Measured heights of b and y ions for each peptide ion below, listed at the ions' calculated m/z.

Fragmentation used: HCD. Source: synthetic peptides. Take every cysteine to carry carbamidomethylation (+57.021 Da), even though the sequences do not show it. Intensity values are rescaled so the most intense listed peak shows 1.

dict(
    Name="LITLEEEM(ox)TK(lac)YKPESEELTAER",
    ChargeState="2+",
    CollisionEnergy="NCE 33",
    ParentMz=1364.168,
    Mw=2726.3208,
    ms2=[(175.119,0.43,"y1"),(328.223,0.19,"b3"),(1160.543,1.00,"y10"),(1288.638,0.35,"y11"),(1451.701,0.25,"y12")]
)

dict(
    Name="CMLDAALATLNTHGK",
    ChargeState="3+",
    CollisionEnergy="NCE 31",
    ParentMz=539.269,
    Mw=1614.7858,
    ms2=[(147.113,0.41,"y1"),(204.134,0.26,"y2"),(278.646,0.02,"y5²⁺"),(292.078,0.21,"b2"),(335.188,0.11,"y6²⁺"),(341.193,0.47,"y3"),(385.711,0.16,"y7²⁺"),(405.162,0.12,"b3"),(421.230,0.08,"y8²⁺"),(442.241,0.39,"y4"),(477.772,0.09,"y9²⁺"),(513.291,0.06,"y10²⁺"),(520.189,0.13,"b4"),(548.809,0.05,"y11²⁺"),(556.284,0.54,"y5"),(591.227,0.26,"b5"),(606.323,0.15,"y12²⁺"),(662.264,0.45,"b6"),(662.865,0.04,"y13²⁺"),(669.368,0.43,"y6"),(770.416,1.00,"y7"),(775.348,0.14,"b7"),(841.453,0.81,"y8"),(846.385,0.01,"b8"),(947.432,0.01,"b9"),(954.537,0.17,"y9"),(1025.574,0.04,"y10"),(1096.611,0.02,"y11"),(1211.638,0.01,"y12"),(1324.722,0.02,"y13")]
)

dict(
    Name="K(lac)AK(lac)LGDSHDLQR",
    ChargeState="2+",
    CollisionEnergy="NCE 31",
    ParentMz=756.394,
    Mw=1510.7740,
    ms2=[(175.119,0.18,"y1"),(272.160,0.42,"b2"),(303.178,0.08,"y2"),(416.262,0.19,"y3"),(422.724,0.01,"b7²⁺"),(464.218,0.03,"y8²⁺"),(472.277,1.00,"b3"),(520.760,0.03,"y9²⁺"),(531.289,0.12,"y4"),(585.361,0.11,"b4"),(620.818,0.26,"y10²⁺"),(642.382,0.02,"b5"),(656.336,0.11,"y11²⁺"),(668.347,0.11,"y5"),(755.379,0.41,"y6"),(844.441,0.01,"b7"),(870.406,0.16,"y7"),(927.428,0.86,"y8"),(1040.512,0.48,"y9"),(1096.527,0.04,"b9"),(1209.611,0.01,"b10"),(1240.628,0.31,"y10"),(1311.665,0.09,"y11"),(1337.670,0.02,"b11")]
)

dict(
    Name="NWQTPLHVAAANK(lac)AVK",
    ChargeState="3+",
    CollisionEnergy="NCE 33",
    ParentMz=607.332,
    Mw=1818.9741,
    ms2=[(147.113,0.15,"y1"),(159.113,0.04,"y3²⁺"),(246.181,0.13,"y2"),(301.130,0.20,"b2"),(317.218,0.08,"y3"),(429.188,0.09,"b3"),(517.334,0.07,"y4"),(530.236,0.02,"b4"),(540.812,0.38,"y10²⁺"),(597.354,0.04,"y11²⁺"),(631.377,0.11,"y5"),(645.880,0.33,"y12²⁺"),(696.404,0.37,"y13²⁺"),(702.414,0.17,"y6"),(760.433,0.13,"y14²⁺"),(773.452,0.37,"y7"),(844.489,1.00,"y8"),(853.473,0.03,"y15²⁺"),(943.557,0.57,"y9"),(1080.616,0.20,"y10"),(1193.700,0.06,"y11"),(1290.753,0.16,"y12"),(1391.801,0.03,"y13")]
)